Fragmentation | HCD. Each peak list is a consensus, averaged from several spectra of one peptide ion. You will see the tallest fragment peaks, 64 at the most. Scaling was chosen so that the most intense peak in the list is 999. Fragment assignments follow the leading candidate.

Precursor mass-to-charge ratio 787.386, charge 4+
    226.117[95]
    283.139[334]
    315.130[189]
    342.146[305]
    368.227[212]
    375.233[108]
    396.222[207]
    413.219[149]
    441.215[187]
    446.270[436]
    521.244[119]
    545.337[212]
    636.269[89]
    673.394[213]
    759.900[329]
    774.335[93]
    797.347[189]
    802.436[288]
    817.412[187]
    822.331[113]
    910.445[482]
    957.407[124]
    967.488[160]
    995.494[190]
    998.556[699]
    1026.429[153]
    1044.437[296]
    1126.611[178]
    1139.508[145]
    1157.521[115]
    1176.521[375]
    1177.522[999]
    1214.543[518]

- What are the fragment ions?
  375.233 (y3); 446.270 (y4); 545.337 (y5); 673.394 (y6); 802.436 (y7); 998.556 (y9); 1126.611 (y10); 759.900 (y14++); 817.412 (y15++); 910.445 (y17++); 995.494 (y19++); 342.146 (b3); 441.215 (b4); 957.407 (b8); 1044.437 (b9); 1157.521 (b10); 1214.543 (b11); 1026.429 (b9-H2O); 1139.508 (b10-H2O); 413.219 (a4); 226.117 (internal QP)

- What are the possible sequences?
  Q(-17.03)VMVYTHDSIGLGEDGPTHQPVEQVASLR (0.99)

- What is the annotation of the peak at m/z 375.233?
  m/z 375.233 = y3; the last 3 residues (SLR), charge 1+.

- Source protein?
  Transketolase 1 (tktA, P27302), residues 455 to 483.

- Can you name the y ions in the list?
  y3, y4, y5, y6, y7, y9, y10, y14, y15, y17 and y19.